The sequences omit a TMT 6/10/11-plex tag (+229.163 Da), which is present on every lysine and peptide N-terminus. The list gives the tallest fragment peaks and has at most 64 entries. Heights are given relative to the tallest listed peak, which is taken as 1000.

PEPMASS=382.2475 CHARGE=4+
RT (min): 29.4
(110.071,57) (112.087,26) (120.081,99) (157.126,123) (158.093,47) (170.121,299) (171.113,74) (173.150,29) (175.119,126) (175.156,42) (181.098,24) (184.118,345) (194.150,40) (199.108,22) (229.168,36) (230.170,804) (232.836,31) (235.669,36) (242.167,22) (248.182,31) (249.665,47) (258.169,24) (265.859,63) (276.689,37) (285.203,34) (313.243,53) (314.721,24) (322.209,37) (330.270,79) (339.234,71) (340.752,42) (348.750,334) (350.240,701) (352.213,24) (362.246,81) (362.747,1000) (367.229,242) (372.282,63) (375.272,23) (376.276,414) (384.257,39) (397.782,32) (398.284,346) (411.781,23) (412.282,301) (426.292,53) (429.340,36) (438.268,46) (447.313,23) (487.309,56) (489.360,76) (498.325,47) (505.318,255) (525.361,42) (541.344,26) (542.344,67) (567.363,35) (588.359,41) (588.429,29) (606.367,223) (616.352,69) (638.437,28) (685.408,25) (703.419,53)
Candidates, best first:
1. HKVPTEK	99%
Modified residues: only the fixed ones
Calculated monoisotopic mass: 1524.9596 Da
Precursor mass error: +0.8 ppm
Intensity explained: 53%
Bonds covered: 6 of 6
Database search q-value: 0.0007
From protein: Ubiquitin carboxyl-terminal hydrolase 32 (USP32, Q8NFA0)
Position in protein: 725-731
Species: Homo sapiens
Measured neutral mass: 1524.961 Da
Order not fixed by the main ion series: none
Peak labels: 110.071 is H immonium, 171.113 is int(PT-28), 181.098 is int(PT-18), 184.118 is b1^2, 199.108 is int(PT), 230.170 is cleaved tag, 242.167 is b2^3, 339.234 is a1, 352.213 is y4^2, 362.747 is b2^2, 367.229 is b1, 376.276 is y1, 412.282 is b3^2, 487.309 is y2-18, 505.318 is y2, 588.359 is y3-18, 606.367 is y3, 685.408 is y4-18, 703.419 is y4

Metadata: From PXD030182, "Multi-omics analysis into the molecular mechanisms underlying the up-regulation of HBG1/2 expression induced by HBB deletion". Biological source: Homo sapiens. The sample: strain: HUDEP2; material: cells; mixed conditions: wild type and HBB knockout. The proteins had been digested by trypsin. MS2 spectra: HCD, acquired on LTQ Orbitrap.